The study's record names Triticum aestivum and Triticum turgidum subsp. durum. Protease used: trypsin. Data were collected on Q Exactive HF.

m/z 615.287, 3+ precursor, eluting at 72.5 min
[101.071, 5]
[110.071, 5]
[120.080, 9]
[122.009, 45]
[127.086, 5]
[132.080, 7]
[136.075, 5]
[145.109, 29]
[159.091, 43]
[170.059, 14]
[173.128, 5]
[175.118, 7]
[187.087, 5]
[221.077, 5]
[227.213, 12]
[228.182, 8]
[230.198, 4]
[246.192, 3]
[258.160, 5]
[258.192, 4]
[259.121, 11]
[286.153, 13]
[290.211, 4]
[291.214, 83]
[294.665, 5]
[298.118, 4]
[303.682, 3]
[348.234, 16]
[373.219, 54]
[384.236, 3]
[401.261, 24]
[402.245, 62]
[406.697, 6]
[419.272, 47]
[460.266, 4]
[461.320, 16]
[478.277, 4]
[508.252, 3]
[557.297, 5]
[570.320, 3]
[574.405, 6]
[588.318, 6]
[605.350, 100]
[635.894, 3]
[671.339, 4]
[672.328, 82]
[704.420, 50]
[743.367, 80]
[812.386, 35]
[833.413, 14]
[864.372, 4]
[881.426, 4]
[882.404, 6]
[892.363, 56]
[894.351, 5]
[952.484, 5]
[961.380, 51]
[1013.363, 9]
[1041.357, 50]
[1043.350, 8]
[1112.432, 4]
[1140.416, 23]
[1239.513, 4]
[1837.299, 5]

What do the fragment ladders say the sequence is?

Charge 3+ and m/z 615.287 put the neutral mass of the precursor at 1842.839 Da.

y series, read from the C-terminus, beginning at water plus a proton (19.018):
y1 291.214: +272.196 = K(+144.10)
y2 419.272: +128.058 = Q
y3 605.350: +186.078 = W
y4 704.420: +99.070 = V
y6 952.484: +248.064 = maybe C(+45.99) + V, or M(+15.99) + T; order not shown
Delta (MH+ - last y): 891.36 = a gap, not read here

From the N-terminus, the b series, with one proton (1.007) as its origin:
b1 258.192: +257.185 = L/I with the terminal +144.10
b2 373.219: +115.027 = D
b4 557.297: +184.078 = maybe P + S; order not shown
b5 672.328: +115.031 = D
b6 743.367: +71.039 = A
b7 892.363: +148.996 = C(+45.99)
b8 1041.357: +148.994 = C(+45.99)
b9 1140.416: +99.059 = V

Partial sequence: [+144.1021]-LD[184.078]DAC[+45.9877]C[+45.9877]VVWQK[+144.1021]. L is written for L/I.

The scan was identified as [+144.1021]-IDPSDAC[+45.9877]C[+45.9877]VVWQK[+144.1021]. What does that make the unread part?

184.078 Da is PS, whose residues add up to 184.085.
Whole peptide: calculated 1842.838 Da, measured 1842.839.

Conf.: near certain, 99%
Fragment matches: 101.071 = immonium Q; 145.109 = intact tag; 159.091 = immonium W; 230.198 = a1; 258.160 = internal-VW-CO; 258.192 = b1; 286.153 = internal-VW; 291.214 = y1; 294.665 = y3-NH3^2; 373.219 = b2; 401.261 = y2-H2O; 402.245 = y5^2; 419.272 = y2; 557.297 = b4; 588.318 = y3-NH3; 605.350 = y3; 672.328 = b5; 704.420 = y4; 743.367 = b6; 864.372 = a7; 892.363 = b7; 952.484 = y6; 1013.363 = a8; 1041.357 = b8; 1112.432 = a9; 1140.416 = b9